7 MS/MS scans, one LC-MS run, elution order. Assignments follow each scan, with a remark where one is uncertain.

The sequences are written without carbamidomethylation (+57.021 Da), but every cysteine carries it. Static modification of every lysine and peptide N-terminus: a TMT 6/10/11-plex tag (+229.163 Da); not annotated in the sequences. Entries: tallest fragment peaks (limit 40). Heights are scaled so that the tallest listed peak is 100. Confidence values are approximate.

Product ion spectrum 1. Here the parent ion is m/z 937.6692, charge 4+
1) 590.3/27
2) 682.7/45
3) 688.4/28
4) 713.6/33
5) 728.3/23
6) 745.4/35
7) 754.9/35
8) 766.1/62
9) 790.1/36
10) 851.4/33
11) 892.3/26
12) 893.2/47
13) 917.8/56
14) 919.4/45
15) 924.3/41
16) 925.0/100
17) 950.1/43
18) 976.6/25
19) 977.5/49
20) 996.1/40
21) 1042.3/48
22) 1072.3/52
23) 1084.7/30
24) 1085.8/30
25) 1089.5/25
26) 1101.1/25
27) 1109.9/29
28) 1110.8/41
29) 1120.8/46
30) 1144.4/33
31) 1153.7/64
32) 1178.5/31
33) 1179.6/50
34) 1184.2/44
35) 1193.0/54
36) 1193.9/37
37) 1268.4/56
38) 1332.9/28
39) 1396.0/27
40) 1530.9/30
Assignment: GGSTSYGTGSETESPRN[Deamidated]PSSAGSWNSGSSGPGSTGNR
Conf.: 0.40
Also possible: GGSTSYGTGSETESPRNPSSAGSWN[Deamidated]SGSSGPGSTGNR [0.30]; GGSTSYGTGSETESPR[Deamidated]NPSSAGSWNSGSSGPGSTGNR [0.05]; something unlisted [0.25]
These differ only in where the modification sits.
Neutral mass: 3746.648 Da
Peak annotations, assuming the first:
y28^3: 917.8
y26^2: 1268.4
b23^2: 1193.0
b19^2: 1042.3
y10: 919.4
b17^2: 950.1
y17^2: 790.1
y8: 745.4
b20^2: 1085.8
b10: 1084.7
b30^2: 1530.9
y23^2: 1109.9
y27^2: 1332.9
y7: 688.4
y29-NH3^2 or y29-H2O^2: 1396.0
b16^2: 892.3
y11: 976.6
y8-NH3: 728.3

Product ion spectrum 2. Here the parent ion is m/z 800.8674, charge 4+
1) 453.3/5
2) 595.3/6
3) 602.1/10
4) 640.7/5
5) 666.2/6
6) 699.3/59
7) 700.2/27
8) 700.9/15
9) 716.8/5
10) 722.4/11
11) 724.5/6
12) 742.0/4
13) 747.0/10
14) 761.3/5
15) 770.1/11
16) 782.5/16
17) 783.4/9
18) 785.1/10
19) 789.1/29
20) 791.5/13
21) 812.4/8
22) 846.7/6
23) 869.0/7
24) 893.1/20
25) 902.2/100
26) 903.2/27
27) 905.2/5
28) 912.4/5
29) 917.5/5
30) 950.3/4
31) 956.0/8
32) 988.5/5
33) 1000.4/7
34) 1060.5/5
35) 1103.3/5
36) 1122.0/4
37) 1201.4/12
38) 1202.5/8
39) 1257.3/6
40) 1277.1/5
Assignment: AELSYRGPVSGTEPEPVY[Phospho]SM[Oxidation]EAADYR as its M+1 isotope
Conf.: 0.75
Also possible: AELSYRGPVSGTEPEPVYSM[Oxidation]EAADY[Phospho]R as its M+1 isotope [0.10]; something unlisted [0.15]
These differ only in where the modification sits.
Neutral mass: 3199.440 Da (M+1 peak)
Peak annotations, assuming the first:
b15^2: 902.2
y11^2: 699.3
b13^2: 789.1
b15-H2O^2: 893.1
y9: 1201.4
b9^2: 602.1
y16^2: 956.0
y13^2: 812.4
y9 13C: 1202.5
y5: 595.3
b7-H2O: 988.5
y3: 453.3

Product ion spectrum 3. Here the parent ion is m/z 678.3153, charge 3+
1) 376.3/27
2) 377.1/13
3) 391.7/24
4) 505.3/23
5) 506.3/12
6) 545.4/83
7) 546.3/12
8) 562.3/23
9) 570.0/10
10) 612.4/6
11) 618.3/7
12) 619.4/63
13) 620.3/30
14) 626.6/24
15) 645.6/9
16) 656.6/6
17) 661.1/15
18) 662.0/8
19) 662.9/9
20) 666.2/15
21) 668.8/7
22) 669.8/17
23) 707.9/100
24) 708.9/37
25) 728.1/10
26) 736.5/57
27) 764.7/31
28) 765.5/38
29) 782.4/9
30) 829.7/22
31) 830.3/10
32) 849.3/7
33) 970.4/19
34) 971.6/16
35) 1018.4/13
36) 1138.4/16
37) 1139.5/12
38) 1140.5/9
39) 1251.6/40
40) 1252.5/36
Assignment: NTGDY[Phospho]YDLYGGEK
Conf.: 0.55
Also possible: NTGDYY[Phospho]DLYGGEK [0.40]
These differ only in where the modification sits.
Neutral mass: 2031.924 Da
Peak annotations, assuming the first:
b9^2: 707.9
y4: 619.4
b10^2: 736.5
b8: 1251.6
b8 13C: 1252.5
b11^2: 764.7
y4 13C: 620.3
y1: 376.3
b8^2: 626.6
y5^2: 391.7
y2: 505.3
y3: 562.3
b12^2: 829.7
b7: 1138.4
b7 13C: 1139.5
b7^2: 570.0
y5: 782.4

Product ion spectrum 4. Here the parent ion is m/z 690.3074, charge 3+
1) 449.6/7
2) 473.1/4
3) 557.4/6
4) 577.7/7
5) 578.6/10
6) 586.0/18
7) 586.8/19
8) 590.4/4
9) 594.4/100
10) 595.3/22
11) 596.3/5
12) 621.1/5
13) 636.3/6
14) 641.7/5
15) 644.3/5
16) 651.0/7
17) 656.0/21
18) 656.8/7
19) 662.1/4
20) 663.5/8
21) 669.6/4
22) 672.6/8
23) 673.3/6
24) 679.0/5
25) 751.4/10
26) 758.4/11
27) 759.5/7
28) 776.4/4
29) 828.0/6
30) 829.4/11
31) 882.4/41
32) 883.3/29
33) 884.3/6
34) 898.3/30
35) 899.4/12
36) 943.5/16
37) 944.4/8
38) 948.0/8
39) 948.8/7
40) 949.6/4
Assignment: Y[Phospho]DYMPM[Oxidation]NANDLQLR
Conf.: 0.55
Also possible: Y[Phospho]DYM[Oxidation]PMNANDLQLR [0.30]; YDY[Phospho]M[Oxidation]PMNANDLQLR [0.10]
These differ only in where the modification sits.
Neutral mass: 2067.900 Da
Peak annotations, assuming the first:
y10^2: 594.4
b4: 882.4
b4 13C: 883.3
y8: 943.5
y7: 829.4
y6: 758.4
b3: 751.4
y8 13C: 944.4
b13^2: 948.0
y6 13C: 759.5
y5: 644.3
b1: 473.1

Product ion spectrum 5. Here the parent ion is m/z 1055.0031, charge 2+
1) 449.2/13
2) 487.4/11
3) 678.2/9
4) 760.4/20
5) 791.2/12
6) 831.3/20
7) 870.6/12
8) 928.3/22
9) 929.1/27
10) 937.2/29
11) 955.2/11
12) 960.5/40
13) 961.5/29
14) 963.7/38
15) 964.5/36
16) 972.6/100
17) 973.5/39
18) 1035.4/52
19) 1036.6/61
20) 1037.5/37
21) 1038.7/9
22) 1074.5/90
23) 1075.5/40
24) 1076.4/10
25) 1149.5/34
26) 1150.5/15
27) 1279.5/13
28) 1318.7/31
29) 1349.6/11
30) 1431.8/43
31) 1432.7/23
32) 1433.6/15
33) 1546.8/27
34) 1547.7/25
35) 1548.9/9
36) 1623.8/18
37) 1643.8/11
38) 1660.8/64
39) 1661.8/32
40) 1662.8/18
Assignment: SAVDGTAENPFLDNPDAF
Conf.: 0.99
Precursor error: +0.7 ppm
Neutral mass: 2107.992 Da
Peak annotations:
b9: 1074.5
b14: 1660.8
y9: 1035.4
b12: 1431.8
b9 13C: 1075.5
b8: 960.5
y10: 1149.5
b14 13C: 1661.8
b11: 1318.7
b8 13C: 961.5
b13: 1546.8
b13 13C: 1547.7
b6: 760.4
y10 13C: 1150.5
y4: 449.2
y7: 791.2
b3: 487.4
y12: 1349.6
b14-NH3: 1643.8
y6: 678.2

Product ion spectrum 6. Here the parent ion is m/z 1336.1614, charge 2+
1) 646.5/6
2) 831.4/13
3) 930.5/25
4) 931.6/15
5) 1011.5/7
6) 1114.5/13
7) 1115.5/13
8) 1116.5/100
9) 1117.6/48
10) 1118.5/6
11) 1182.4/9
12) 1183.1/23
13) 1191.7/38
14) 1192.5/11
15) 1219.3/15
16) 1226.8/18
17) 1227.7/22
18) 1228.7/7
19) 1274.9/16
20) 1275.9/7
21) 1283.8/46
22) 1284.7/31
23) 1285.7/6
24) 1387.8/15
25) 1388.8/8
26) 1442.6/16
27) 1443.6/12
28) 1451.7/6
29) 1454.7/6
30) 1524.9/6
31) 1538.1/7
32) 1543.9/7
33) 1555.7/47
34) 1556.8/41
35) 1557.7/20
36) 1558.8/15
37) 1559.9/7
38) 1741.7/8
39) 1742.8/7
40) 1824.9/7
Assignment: LSQSGEVGEPAGTDPGLDDLDVALS
Conf.: 0.90
Precursor error: +0.3 ppm
Neutral mass: 2670.308 Da
Peak annotations:
b9: 1116.5
b9 13C: 1117.6
y16: 1555.7
y16 13C: 1556.8
b7: 930.5
b13: 1442.6
b7 13C: 931.6
y14: 1387.8
b6: 831.4
y11: 1114.5
b13 13C: 1443.6
y14 13C: 1388.8
y18: 1741.7
b17: 1824.9
y18 13C: 1742.8

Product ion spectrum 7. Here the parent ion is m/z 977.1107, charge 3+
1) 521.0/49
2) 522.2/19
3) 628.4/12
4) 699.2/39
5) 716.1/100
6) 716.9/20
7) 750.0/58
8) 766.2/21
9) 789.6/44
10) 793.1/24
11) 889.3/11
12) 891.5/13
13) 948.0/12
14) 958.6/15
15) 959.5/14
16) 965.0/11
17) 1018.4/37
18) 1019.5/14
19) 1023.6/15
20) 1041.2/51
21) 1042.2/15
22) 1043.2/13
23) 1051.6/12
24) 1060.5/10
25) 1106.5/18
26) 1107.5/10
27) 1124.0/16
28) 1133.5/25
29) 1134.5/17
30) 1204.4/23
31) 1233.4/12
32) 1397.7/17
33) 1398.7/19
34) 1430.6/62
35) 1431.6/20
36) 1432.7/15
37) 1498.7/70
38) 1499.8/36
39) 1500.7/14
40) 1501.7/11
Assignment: DALVDFSEQYTPEADPY[Phospho]FIQDR as its M+1 isotope
Conf.: 0.90
Neutral mass: 2928.310 Da (M+1 peak)
Peak annotations:
y11^2: 716.1
b11: 1498.7
y11: 1430.6
b11^2: 750.0
b12-H2O^2: 789.6
y7: 1018.4
b11 13C: 1499.8
y8: 1133.5
y9: 1204.4
y12^2: 766.2
y11 13C: 1431.6
b10 13C: 1398.7
b8: 1106.5
b10: 1397.7
y8 13C: 1134.5
y7 13C: 1019.5
b4: 628.4
b14-H2O^2: 889.3
b8 13C: 1107.5

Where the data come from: Taxonomy: Homo sapiens. The study maps phosphorylation signaling events during GPVI/ITAM-mediated stimulation of human platelets using a TMT-based phosphoproteomics workflow with causal inference analysis. Washed platelets from healthy donors were stimulated with the GPVI agonist CRP-XL under two conditions (with or without secondary-mediator inhibitors, both with Integrilin), and the multiplexed samples were enriched for phosphotyrosine peptides and then for phosphopeptides with TiO2. Sample conditions: material: washed platelets; clinical group: healthy; extract: phosphotyrosine immunoaffinity enriched peptides. The protease here was trypsin. The spectra were recorded with CID fragmentation. Expect fragment mass errors of up to 0.5 m/z.